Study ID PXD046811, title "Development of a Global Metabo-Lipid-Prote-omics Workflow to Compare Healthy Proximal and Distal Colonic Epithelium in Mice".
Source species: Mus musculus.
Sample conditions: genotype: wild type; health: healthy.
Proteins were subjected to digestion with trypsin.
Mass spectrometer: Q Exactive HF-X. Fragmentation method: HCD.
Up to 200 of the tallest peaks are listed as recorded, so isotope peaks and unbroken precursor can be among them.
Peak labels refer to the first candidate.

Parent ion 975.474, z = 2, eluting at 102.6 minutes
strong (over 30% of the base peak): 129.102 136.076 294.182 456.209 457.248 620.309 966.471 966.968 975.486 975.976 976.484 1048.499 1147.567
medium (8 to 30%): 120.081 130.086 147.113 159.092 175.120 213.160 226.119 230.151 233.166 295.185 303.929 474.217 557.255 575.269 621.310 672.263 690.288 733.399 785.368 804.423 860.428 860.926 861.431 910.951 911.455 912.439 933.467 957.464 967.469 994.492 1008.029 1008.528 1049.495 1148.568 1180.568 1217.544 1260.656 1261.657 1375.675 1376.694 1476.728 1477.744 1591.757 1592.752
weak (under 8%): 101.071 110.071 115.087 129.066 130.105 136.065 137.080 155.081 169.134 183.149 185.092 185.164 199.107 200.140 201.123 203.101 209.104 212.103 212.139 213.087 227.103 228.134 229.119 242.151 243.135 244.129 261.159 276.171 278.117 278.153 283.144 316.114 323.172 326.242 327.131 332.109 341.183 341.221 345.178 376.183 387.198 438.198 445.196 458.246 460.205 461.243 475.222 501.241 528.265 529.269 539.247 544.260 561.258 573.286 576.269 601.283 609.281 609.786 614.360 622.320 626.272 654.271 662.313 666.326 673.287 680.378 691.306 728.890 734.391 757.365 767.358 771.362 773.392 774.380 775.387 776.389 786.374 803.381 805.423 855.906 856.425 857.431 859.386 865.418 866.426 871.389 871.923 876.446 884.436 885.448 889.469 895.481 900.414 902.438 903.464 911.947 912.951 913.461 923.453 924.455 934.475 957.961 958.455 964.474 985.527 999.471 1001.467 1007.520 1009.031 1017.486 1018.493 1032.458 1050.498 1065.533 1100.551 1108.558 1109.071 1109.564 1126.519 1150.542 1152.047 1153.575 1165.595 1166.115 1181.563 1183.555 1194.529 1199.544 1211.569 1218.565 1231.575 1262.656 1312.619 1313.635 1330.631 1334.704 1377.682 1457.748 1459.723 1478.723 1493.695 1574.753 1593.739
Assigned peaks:
147.113: y1+
294.182: y2+
457.248: y3+
620.309: y4+
733.399: y5+
804.423: y6+
933.467: y7+
1048.499: y8+
1147.567: y9+
1260.656: y10+
1375.675: y11+
1476.728: y12+
1591.757: y13+
860.428: y14++
910.951: y15++
474.217: b4+
575.269: b5+
690.288: b6+
803.381: b7+
902.438: b8+
1017.486: b9+
1217.544: b11+
609.281: b11++
1330.631: b12+
1493.695: b13+
129.102: y1-H2O+
130.086: y1-NH3+
276.171: y2-H2O+
1459.723: y12-NH3+
1574.753: y13-NH3+
213.087: b2-H2O+
341.183: b3-H2O+
456.209: b4-H2O+
557.255: b5-H2O+
785.368: b7-H2O+
884.436: b8-H2O+
999.471: b9-H2O+
1199.544: b11-H2O+
1312.619: b12-H2O+
1313.635: b12-NH3+
203.101: a2+
775.387: a7+
966.471: prec-H2O++
185.164: internal IV-CO
201.123: internal DI-CO
212.139: internal TK-H2O
213.160: internal IV
229.119: internal DI
230.151: internal TK
244.129: internal KD
316.114: internal DEA
327.131: internal YY
332.109: internal DTD
345.178: internal TKD
445.196: internal DTDI
460.205: internal KDTD
120.081: imm F
136.076: imm Y
130.105: y1-H2O+ isotope
137.080: imm Y isotope
295.185: y2+ isotope
458.246: y3+ isotope
475.222: b4+ isotope
576.269: b5+ isotope
609.786: b11++ isotope
621.310: y4+ isotope
786.374: b7-H2O+ isotope
805.423: y6+ isotope
860.926: y14++ isotope
861.431: y14++ 2nd isotope
911.455: y15++ isotope
934.475: y7+ isotope
966.968: prec-H2O++ isotope
967.469: prec-H2O++ 2nd isotope
1018.493: b9+ isotope
1049.495: y8+ isotope
1050.498: y8+ 2nd isotope
1148.568: y9+ isotope
1261.657: y10+ isotope
1262.656: y10+ 2nd isotope
1477.744: y12+ isotope
1592.752: y13+ isotope
Shortlist:
#1 ETKDTDIVDEAIYYFK [99%]
Explained intensity: 58%
Backbone bonds with an ion: 15 of 15
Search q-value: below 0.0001
Neutral mass: 1948.933 Da